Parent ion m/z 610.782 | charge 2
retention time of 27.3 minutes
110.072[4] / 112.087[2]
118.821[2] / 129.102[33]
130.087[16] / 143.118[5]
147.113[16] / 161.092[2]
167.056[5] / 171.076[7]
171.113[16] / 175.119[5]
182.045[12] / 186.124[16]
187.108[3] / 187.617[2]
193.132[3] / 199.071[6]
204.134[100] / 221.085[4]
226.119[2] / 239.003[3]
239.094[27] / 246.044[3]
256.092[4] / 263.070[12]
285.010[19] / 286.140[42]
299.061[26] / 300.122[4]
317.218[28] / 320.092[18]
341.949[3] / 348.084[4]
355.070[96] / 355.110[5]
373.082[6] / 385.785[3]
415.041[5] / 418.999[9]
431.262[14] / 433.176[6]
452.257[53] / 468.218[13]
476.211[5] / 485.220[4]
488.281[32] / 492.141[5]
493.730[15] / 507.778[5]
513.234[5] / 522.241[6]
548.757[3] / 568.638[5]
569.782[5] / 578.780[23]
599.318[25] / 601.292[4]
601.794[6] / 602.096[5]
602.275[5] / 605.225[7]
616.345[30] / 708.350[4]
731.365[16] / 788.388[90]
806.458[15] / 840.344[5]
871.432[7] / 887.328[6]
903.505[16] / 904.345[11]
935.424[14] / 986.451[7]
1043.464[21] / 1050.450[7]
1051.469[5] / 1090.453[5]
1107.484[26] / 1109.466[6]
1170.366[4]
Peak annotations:
147.113,y1+ +K
204.134,y2+ +G
317.218,y3+ +I
431.262,y4+ +N
488.281,y5+ +G
616.345,y6+ +Q
731.365,y7+ +D
788.388,y8+ +G
935.424,y9+ +M(+15.99)
468.218,y9++
1050.450,y10+ +D
1107.484,y11+ +G
171.113,b2+ +LG
286.140,b3+ +D
433.176,b4+ +M(+15.99)
605.225,b6+ +GD
904.345,b9+ +QGN
129.102,y1-H2O+
130.087,y1-NH3+
186.124,y2-H2O+
187.108,y2-NH3+
599.318,y6-NH3+
871.432,y9-CH4SO+
986.451,y10-CH4SO+
1090.453,y11-NH3+
840.344,b9-CH4SO+
887.328,b9-NH3+
143.118,a2+
578.780,p-CH4SO++
602.275,p-NH3++
263.070,int. DM(+15.99)
320.092,int. GDM(+15.99)
ID: LGDM(+15.99)GDQGNIGK
How sure: almost certain
Calculated mass: 1219.5503 Da | Explained intensity: 58% | Bonds covered: 11 of 11 | Species: Homo sapiens | Precursor neutral mass: 1219.549 Da | Residues whose order the peaks leave open: none

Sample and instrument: Species sampled: Homo sapiens. Peptide fragmentation: HCD.